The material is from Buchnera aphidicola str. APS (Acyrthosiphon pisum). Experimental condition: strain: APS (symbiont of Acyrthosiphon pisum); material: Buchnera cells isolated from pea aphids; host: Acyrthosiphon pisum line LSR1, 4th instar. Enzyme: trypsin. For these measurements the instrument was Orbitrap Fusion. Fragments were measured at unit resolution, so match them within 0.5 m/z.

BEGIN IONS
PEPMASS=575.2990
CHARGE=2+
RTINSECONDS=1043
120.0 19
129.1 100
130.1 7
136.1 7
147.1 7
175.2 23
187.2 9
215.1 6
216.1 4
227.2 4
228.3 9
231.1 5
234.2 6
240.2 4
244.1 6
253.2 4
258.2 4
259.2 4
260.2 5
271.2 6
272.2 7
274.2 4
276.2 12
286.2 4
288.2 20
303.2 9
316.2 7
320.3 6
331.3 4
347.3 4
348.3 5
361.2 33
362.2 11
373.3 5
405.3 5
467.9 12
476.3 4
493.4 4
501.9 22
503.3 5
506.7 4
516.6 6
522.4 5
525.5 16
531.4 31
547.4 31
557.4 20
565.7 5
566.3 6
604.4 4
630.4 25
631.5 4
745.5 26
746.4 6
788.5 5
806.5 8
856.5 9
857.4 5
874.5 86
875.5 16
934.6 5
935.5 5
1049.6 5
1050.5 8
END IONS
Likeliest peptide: FKEDVNEIR, 0.99
Modifications: none; Molecular formula: C50H80N14O17; Mass error: +0.7 ppm; Explained intensity: 41%; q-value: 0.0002; Protein: Translation initiation factor IF-2 (infB, P57458); Position in protein: 823-831; Measured neutral mass: 1148.583 Da; Order taken from the database: N6-E7
Ion assignments: {"175.2": "y1", "258.2": "b2-H2O", "259.2": "b2-NH3", "271.2": "y2-NH3", "276.2": "b2", "288.2": "y2", "373.3": "y6²⁺", "405.3": "b3", "501.9": "y8²⁺", "503.3": "b4-NH3", "531.4": "y4", "566.3": "prec-H2O²⁺", "630.4": "y5", "631.5": "y5 iso1", "745.5": "y6", "746.4": "y6 iso1", "856.5": "y7-H2O", "874.5": "y7", "875.5": "y7 iso1"}